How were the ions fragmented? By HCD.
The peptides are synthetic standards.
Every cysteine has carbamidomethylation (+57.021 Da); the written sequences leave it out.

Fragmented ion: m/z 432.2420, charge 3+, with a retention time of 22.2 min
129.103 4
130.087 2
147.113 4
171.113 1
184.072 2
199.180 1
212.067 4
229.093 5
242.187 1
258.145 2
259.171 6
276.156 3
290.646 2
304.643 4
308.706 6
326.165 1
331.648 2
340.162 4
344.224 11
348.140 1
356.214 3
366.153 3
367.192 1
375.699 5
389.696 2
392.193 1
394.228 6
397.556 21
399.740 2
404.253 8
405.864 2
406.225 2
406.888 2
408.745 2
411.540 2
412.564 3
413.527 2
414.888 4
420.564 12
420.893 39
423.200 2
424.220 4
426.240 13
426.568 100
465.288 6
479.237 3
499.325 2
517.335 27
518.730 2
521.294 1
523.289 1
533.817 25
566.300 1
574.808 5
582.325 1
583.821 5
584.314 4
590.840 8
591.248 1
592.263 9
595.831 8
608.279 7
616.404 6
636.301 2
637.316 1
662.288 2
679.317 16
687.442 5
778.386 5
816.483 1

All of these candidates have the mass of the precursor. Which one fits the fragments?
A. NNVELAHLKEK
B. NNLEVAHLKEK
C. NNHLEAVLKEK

Answer: C

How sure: 0.99
Fragment matches:
- y1, 147.113
- y2, 276.156
- y3, 404.253
- y4, 517.335
- y4(2+), 259.171
- y5, 616.404
- y5(2+), 308.706
- y6, 687.442
- y6(2+), 344.224
- y7, 816.483
- y7(2+), 408.745
- y8(2+), 465.288
- y9(2+), 533.817
- y9(3+), 356.214
- y10(2+), 590.840
- y10(3+), 394.228
- b2, 229.093
- b3, 366.153
- b4, 479.237
- b5, 608.279
- b5(2+), 304.643
- b6, 679.317
- b6(2+), 340.162
- b7, 778.386
- b7(2+), 389.696
- b10(2+), 574.808
- y1-H2O, 129.103
- y1-NH3, 130.087
- y2-H2O, 258.145
- y4-H2O, 499.325
- y7-H2O(2+), 399.740
- y10-NH3(2+), 582.325
- b2-NH3, 212.067
- b3-H2O, 348.140
- b5-NH3, 591.248
- b6-NH3, 662.288
- b6-NH3(2+), 331.648
- b10-NH3(2+), 566.300
- precursor-H2O(3+), 426.240
- precursor-NH3(3+), 426.568
- int(AV), 171.113
- int(LK), 242.187